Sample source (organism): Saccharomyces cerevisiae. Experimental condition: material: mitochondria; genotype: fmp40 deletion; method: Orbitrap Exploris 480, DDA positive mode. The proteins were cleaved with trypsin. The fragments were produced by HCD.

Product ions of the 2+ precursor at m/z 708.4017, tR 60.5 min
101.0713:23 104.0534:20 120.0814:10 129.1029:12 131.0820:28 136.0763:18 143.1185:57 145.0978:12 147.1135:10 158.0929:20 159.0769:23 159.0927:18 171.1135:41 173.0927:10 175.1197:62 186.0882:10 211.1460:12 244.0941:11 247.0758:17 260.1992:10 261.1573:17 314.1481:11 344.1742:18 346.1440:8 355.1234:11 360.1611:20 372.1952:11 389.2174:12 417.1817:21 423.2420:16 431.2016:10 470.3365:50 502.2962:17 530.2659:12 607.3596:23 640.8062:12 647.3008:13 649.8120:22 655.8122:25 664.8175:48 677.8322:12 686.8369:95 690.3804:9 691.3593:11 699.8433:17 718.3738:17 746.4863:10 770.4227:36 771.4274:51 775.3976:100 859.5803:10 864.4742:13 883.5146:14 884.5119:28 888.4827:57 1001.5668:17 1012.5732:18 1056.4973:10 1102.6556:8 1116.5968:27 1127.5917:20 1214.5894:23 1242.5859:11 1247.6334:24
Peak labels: imm Q (101.0713) | y1-H2O (129.1029) | imm Y (136.0763) | y1 (147.1135) | a2 (158.0929) | b2 (186.0882) | y2 (260.1992) | b3 (314.1481) | y4 (470.3365) | y6 (746.4863) | y7 (859.5803) | y9 (1102.6556)
Best candidate: NAQNELYIPIIK (confidence 90%)
Elemental formula: C65H106N16O19; Cleavages seen: 7 of 11; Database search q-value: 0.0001; Organism: Saccharomyces cerevisiae; Neutral mass: 1414.789 Da; Stretches of unproven order: N1-A2, N4-E5, Y7-I8, P9-I10